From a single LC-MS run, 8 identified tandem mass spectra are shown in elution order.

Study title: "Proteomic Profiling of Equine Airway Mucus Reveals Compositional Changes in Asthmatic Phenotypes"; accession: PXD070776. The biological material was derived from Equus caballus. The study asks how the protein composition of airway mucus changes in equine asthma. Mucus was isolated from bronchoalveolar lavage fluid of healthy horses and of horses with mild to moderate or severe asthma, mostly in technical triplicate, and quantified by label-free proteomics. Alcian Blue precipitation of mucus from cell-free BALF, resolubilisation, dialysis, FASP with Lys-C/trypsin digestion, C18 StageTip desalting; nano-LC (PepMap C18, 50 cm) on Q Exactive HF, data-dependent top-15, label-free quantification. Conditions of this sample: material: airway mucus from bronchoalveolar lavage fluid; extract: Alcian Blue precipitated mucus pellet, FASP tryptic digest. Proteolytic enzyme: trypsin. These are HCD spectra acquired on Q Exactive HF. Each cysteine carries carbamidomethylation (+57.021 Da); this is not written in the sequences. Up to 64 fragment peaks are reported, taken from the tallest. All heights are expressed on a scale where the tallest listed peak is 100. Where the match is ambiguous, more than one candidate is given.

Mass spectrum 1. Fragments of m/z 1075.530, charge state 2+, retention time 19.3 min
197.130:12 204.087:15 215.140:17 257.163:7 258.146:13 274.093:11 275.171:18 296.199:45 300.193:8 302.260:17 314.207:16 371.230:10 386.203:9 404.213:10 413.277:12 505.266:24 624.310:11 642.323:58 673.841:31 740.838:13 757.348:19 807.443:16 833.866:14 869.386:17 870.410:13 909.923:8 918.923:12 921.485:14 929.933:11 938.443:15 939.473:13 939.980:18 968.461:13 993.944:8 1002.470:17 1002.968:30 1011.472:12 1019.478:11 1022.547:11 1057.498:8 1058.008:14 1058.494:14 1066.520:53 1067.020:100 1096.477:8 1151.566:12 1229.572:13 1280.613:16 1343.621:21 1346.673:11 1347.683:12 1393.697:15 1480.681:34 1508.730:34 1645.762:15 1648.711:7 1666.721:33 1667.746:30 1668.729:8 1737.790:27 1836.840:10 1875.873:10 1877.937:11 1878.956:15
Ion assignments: 275.171 = y2 | 404.213 = y3 | 505.266 = y4 | 642.323 = y5 | 757.348 = y6 | 1229.572 = y10 | 1343.621 = y11 | 1480.681 = y12 | 740.838 = y12 2+ | 1666.721 = y14 | 833.866 = y14 2+ | 1737.790 = y15 | 869.386 = y15 2+ | 1836.840 = y16 | 918.923 = y16 2+ | 968.461 = y17 2+ | 215.140 = b2 | 314.207 = b3 | 413.277 = b4 | 807.443 = b8 | 921.485 = b9 | 1151.566 = b11 | 1280.613 = b12 | 1393.697 = b13 | 1508.730 = b14 | 1645.762 = b15 | 1875.873 = b17 | 938.443 = b17 2+ | 1002.470 = b18 2+ | 257.163 = y2-H2O | 258.146 = y2-NH3 | 386.203 = y3-H2O | 624.310 = y5-H2O | 1648.711 = y14-H2O | 909.923 = y16-H2O 2+ | 197.130 = b2-H2O | 296.199 = b3-H2O | 929.933 = b17-NH3 2+ | 993.944 = b18-NH3 2+ | 1066.520 = precursor-H2O 2+ | 1067.020 = precursor-NH3 2+ | 300.193 = internal TVV | 371.230 = internal TVVA | 1002.968 = b18 2+ iso1
Proposed sequence: ITVVAGEHNTEEIDHTEQK
Confidence: secure

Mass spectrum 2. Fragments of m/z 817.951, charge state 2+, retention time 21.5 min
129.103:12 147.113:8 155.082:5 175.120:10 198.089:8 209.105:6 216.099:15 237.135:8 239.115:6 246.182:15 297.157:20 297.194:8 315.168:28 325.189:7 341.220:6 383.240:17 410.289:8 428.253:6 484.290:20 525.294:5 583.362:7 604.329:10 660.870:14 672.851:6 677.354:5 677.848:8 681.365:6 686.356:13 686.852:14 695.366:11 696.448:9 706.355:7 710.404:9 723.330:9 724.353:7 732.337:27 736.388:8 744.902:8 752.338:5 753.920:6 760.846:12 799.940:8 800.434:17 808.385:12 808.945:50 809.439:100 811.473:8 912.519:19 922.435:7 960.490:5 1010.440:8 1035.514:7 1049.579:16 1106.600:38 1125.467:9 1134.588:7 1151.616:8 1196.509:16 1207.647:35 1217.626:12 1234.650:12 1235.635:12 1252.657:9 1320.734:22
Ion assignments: 147.113 = y1 | 246.182 = y2 | 383.240 = y3 | 484.290 = y4 | 583.362 = y5 | 696.448 = y6 | 811.473 = y7 | 912.519 = y8 | 1049.579 = y9 | 525.294 = y9 2+ | 1106.600 = y10 | 1207.647 = y11 | 604.329 = y11 2+ | 1320.734 = y12 | 660.870 = y12 2+ | 710.404 = y13 2+ | 753.920 = y14 2+ | 216.099 = b2 | 315.168 = b3 | 428.253 = b4 | 1151.616 = b11 | 1252.657 = b12 | 695.366 = b13 2+ | 744.902 = b14 2+ | 129.103 = y1-H2O | 198.089 = b2-H2O | 297.157 = b3-H2O | 706.355 = b7-NH3 | 922.435 = b9-NH3 | 1035.514 = b10-NH3 | 1134.588 = b11-NH3 | 1234.650 = b12-H2O | 1235.635 = b12-NH3 | 686.356 = b13-H2O 2+ | 686.852 = b13-NH3 2+ | 736.388 = b14-NH3 2+ | 808.945 = precursor-H2O 2+ | 809.439 = precursor-NH3 2+ | 237.135 = internal HV | 239.115 = internal HT
Proposed sequence: QSVLTGHTDIVTHVK
Confidence: secure

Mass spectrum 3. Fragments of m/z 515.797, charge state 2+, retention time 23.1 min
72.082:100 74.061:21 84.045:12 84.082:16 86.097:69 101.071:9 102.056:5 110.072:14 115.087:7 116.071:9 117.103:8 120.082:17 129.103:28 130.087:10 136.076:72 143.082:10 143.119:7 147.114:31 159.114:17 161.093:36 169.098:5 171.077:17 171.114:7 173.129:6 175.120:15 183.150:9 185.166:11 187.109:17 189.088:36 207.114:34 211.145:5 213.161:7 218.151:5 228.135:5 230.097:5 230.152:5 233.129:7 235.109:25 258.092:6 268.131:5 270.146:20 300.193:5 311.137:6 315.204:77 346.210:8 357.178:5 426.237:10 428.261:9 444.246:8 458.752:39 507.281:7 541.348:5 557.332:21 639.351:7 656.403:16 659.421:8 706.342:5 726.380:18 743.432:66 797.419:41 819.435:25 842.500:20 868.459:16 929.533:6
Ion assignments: 147.114 = y1 | 218.151 = y2 | 315.204 = y3 | 444.246 = y4 | 557.332 = y5 | 656.403 = y6 | 743.432 = y7 | 842.500 = y8 | 929.533 = y9 | 189.088 = b2 | 129.103 = y1-H2O | 130.087 = y1-NH3 | 426.237 = y4-H2O | 171.077 = b2-H2O | 270.146 = b3-H2O | 357.178 = b4-H2O | 74.061 = a1 | 161.093 = a2 | 507.281 = precursor-NH3 2+ | 159.114 = internal SV-CO | 169.098 = internal PA | 185.166 = internal VL-CO | 187.109 = internal SV | 213.161 = internal VL | 300.193 = internal SVL | 72.082 = imm(V) | 84.045 = imm(E-H2O) | 84.082 = imm(K-NH3) | 86.097 = imm(L/I) | 102.056 = imm(E)
Proposed sequence: TSVSVLEPAK
Confidence: secure
Probable co-eluting peptide: YAASSYLTR [z=2] - 175.120 = y1 | 235.109 = b2 | 639.351 = y5 | 726.380 = y6 | 797.419 = y7 | 868.459 = y8

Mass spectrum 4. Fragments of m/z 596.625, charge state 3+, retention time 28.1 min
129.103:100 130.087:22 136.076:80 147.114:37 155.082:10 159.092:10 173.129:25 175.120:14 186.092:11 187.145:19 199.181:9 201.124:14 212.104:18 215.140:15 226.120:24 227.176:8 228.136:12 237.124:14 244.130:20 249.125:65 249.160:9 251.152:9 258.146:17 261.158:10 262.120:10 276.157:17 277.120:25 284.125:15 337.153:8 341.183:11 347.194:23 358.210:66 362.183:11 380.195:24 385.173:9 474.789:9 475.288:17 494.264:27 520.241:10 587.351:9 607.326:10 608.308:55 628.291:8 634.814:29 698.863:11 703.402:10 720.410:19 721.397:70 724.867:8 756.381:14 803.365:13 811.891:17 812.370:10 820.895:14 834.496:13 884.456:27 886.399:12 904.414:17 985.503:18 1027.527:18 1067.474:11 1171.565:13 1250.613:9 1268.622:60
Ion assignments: 147.114 = y1 | 276.157 = y2 | 347.194 = y3 | 494.264 = y4 | 608.308 = y5 | 721.397 = y6 | 884.456 = y7 | 985.503 = y8 | 1171.565 = y10 | 1268.622 = y11 | 634.814 = y11 2+ | 698.863 = y12 2+ | 756.381 = y13 2+ | 820.895 = y14 2+ | 277.120 = b2 | 520.241 = b4 | 803.365 = b7 | 904.414 = b8 | 1067.474 = b9 | 129.103 = y1-H2O | 130.087 = y1-NH3 | 258.146 = y2-H2O | 1250.613 = y11-H2O | 811.891 = y14-H2O 2+ | 886.399 = b8-H2O | 812.370 = b14-H2O 2+ | 249.125 = a2 | 155.082 = internal PG | 228.136 = internal LN | 244.130 = internal DK | 262.120 = internal NF | 284.125 = internal PGE | 341.183 = internal DKP | 385.173 = internal PGET | 136.076 = imm(Y)
Proposed sequence: FEDKPGETYLNFAEK
Confidence: secure
Probable co-eluting peptide: ELHINLIPNK [z=2] - 261.158 = y2 | 358.210 = y3 | 380.195 = b3 | 607.326 = b5 | 720.410 = b6

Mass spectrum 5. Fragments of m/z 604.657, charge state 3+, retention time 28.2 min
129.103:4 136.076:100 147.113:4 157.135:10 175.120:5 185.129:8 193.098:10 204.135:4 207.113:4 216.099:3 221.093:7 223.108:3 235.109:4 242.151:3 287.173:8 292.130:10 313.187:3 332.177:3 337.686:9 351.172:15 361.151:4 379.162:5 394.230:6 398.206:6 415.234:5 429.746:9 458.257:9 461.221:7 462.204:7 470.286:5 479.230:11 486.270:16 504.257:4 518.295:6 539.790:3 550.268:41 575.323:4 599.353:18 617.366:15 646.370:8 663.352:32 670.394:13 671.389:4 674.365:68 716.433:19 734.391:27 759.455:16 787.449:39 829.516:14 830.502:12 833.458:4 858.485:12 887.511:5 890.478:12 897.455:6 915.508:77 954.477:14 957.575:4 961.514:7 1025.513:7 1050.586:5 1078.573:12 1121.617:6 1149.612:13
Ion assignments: 147.113 = y1 | 204.135 = y2 | 351.172 = y3 | 479.230 = y4 | 550.268 = y5 | 663.352 = y6 | 332.177 = y6 2+ | 734.391 = y7 | 897.455 = y8 | 954.477 = y9 | 1025.513 = y10 | 504.257 = b4 | 674.365 = b6 | 337.686 = b6 2+ | 787.449 = b7 | 394.230 = b7 2+ | 858.485 = b8 | 429.746 = b8 2+ | 915.508 = b9 | 458.257 = b9 2+ | 1078.573 = b10 | 539.790 = b10 2+ | 1149.612 = b11 | 129.103 = y1-H2O | 287.173 = y3-CH4SO | 415.234 = y4-CH4SO | 461.221 = y4-H2O | 462.204 = y4-NH3 | 486.270 = y5-CH4SO | 599.353 = y6-CH4SO | 670.394 = y7-CH4SO | 833.458 = y8-CH4SO | 890.478 = y9-CH4SO | 961.514 = y10-CH4SO | 646.370 = a6 | 759.455 = a7 | 887.511 = a9 | 1121.617 = a11 | 157.135 = internal AI-CO | 185.129 = internal AI | 193.098 = internal GY-CO | 207.113 = internal YA-CO | 221.093 = internal GY | 235.109 = internal YA | 242.151 = internal IAG | 292.130 = internal AGY | 313.187 = internal LAQ | 136.076 = imm(Y)
Proposed sequence: RPYSVAIAGYALAQM(ox)GK
Confidence: secure

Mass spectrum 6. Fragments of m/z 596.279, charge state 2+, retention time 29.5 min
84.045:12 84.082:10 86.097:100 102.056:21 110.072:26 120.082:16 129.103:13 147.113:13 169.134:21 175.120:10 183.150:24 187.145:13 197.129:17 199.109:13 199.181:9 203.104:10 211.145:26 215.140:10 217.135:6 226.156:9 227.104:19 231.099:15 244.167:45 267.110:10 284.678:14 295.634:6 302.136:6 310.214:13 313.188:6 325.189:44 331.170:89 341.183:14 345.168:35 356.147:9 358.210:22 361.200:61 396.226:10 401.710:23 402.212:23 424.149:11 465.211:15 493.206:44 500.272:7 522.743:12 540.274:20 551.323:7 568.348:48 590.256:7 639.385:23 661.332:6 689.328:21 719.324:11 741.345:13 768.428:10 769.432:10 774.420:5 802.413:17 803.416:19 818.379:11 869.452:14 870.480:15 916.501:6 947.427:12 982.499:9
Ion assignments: 175.120 = y1 | 361.200 = y2 | 818.379 = y6 | 947.427 = y7 | 522.743 = y8 2+ | 465.211 = y7-H2O 2+ | 217.135 = a2 | 84.045 = imm(E-H2O) | 102.056 = imm(E) | 120.082 = imm(F)
Proposed sequence: FPEVNEDWR
Confidence: probable

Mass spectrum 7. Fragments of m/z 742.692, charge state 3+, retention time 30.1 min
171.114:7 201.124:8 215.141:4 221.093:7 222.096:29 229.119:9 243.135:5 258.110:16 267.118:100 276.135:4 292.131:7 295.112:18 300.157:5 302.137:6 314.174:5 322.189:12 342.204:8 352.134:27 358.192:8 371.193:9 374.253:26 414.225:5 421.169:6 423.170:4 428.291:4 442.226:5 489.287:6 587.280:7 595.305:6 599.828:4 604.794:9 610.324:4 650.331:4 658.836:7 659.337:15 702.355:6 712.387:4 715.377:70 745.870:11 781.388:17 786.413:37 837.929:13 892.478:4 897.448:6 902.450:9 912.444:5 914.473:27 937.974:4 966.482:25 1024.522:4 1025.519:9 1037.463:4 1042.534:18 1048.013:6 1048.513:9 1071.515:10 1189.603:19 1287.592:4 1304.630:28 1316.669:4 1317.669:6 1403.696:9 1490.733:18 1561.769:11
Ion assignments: 374.253 = y3 | 715.377 = y6 | 358.192 = y6 2+ | 786.413 = y7 | 914.473 = y8 | 1042.534 = y9 | 1189.603 = y10 | 595.305 = y10 2+ | 1304.630 = y11 | 1403.696 = y12 | 702.355 = y12 2+ | 1490.733 = y13 | 745.870 = y13 2+ | 1561.769 = y14 | 781.388 = y14 2+ | 837.929 = y15 2+ | 902.450 = y16 2+ | 937.974 = y17 2+ | 966.482 = y18 2+ | 1048.013 = y19 2+ | 295.112 = b2 | 352.134 = b3 | 423.170 = b4 | 1037.463 = b10 | 897.448 = y8-NH3 | 1024.522 = y9-H2O | 1287.592 = y11-NH3 | 267.118 = a2 | 215.141 = internal EL-CO | 221.093 = internal YG | 243.135 = internal EL | 258.110 = internal GAE | 276.135 = internal FQ | 292.131 = internal YGA | 302.137 = internal SVD | 314.174 = internal AEL | 371.193 = internal GAEL | 1048.513 = y19 2+ iso1
Proposed sequence: MYGAELASVDFQQAPEDARK
Confidence: secure

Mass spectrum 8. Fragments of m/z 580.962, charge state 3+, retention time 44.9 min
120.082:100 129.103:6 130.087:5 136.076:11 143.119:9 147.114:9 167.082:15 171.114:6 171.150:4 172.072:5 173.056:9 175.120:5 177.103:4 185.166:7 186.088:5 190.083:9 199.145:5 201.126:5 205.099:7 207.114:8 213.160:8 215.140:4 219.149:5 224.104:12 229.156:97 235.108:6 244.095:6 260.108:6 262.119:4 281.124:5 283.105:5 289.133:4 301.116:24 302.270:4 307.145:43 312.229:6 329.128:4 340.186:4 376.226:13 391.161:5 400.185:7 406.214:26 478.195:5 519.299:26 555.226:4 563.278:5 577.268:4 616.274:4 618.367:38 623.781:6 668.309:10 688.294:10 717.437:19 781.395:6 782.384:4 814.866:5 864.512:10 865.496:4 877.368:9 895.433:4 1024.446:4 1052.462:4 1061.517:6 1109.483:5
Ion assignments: 147.114 = y1 | 307.145 = y2 | 406.214 = y3 | 519.299 = y4 | 618.367 = y5 | 717.437 = y6 | 864.512 = y7 | 173.056 = b2 | 301.116 = b3 | 400.185 = b4 | 877.368 = b8 | 1024.446 = b9 | 129.103 = y1-H2O | 130.087 = y1-NH3 | 289.133 = y2-H2O | 283.105 = b3-H2O | 616.274 = b6-H2O | 171.150 = internal VV-CO | 185.166 = internal VL-CO | 186.088 = internal GQ | 199.145 = internal VV | 207.114 = internal SF-CO | 213.160 = internal VL | 235.108 = internal SF | 244.095 = internal NE | 260.108 = internal VC | 262.119 = internal FN | 312.229 = internal VVL | 391.161 = internal FNE | 478.195 = internal SFNE | 120.082 = imm(F)
Proposed sequence: DGQVSFNEFVVLVCK
Confidence: secure